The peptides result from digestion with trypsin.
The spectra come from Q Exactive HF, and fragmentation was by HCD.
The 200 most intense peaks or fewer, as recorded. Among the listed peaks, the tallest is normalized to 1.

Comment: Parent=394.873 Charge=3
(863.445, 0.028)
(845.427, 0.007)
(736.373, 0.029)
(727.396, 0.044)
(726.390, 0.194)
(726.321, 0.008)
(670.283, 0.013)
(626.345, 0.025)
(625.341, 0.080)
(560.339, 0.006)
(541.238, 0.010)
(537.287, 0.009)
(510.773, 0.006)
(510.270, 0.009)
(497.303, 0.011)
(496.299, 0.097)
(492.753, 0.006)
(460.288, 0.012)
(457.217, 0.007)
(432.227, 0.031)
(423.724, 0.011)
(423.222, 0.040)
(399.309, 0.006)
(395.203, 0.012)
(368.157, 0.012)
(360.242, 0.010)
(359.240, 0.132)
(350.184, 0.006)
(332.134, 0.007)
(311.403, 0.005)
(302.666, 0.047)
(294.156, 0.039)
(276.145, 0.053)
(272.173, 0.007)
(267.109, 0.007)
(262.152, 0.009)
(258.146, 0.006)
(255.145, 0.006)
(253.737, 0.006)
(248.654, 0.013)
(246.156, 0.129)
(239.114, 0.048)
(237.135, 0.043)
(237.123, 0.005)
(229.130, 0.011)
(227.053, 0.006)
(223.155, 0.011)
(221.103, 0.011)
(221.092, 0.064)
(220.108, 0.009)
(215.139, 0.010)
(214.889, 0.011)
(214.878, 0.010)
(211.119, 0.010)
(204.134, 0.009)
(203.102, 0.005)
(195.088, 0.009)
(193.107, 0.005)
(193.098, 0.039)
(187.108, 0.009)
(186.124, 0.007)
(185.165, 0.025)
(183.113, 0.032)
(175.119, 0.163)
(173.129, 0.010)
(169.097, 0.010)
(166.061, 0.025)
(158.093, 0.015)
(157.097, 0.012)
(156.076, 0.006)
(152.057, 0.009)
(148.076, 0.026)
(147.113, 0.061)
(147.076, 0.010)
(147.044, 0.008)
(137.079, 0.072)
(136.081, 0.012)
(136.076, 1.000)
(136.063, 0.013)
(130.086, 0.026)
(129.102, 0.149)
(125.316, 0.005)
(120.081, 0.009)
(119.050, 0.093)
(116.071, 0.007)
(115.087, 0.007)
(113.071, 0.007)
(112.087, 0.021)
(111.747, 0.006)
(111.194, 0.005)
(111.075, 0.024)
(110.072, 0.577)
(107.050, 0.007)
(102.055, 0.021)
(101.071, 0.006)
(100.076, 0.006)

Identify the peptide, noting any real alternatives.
{"YGVHTEHIAR": 0.99}

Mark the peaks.
mz,ion
102.055,Imm-E
110.072,Imm-H
111.075,Imm-H iso1
112.087,Imm-R-NH3
129.102,internal-GV-CO
136.076,Imm-Y
137.079,Imm-Y iso1
157.097,internal-GV
158.093,y1-NH3
175.119,y1
193.098,a2
211.119,internal-HT-CO
220.108,b4-H2O²⁺
221.092,b2
221.103,internal-HT-H2O
229.130,y2-NH3
237.135,internal-VH
239.114,internal-HT
246.156,y2
248.654,y4²⁺
267.109,internal-EH
294.156,internal-GVH
359.240,y3
360.242,y3 iso1
368.157,internal-HTE
395.203,internal-GVHT
423.222,y7-H2O²⁺
423.724,y7-H2O²⁺ iso1
432.227,y7²⁺
457.217,b4
496.299,y4
497.303,y4 iso1
510.270,y9²⁺
510.773,y9²⁺ iso1
625.341,y5
626.345,y5 iso1
726.390,y6
727.396,y6 iso1
863.445,y7

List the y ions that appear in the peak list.
y1, y2, y3, y4, y5, y6, y7 and y9.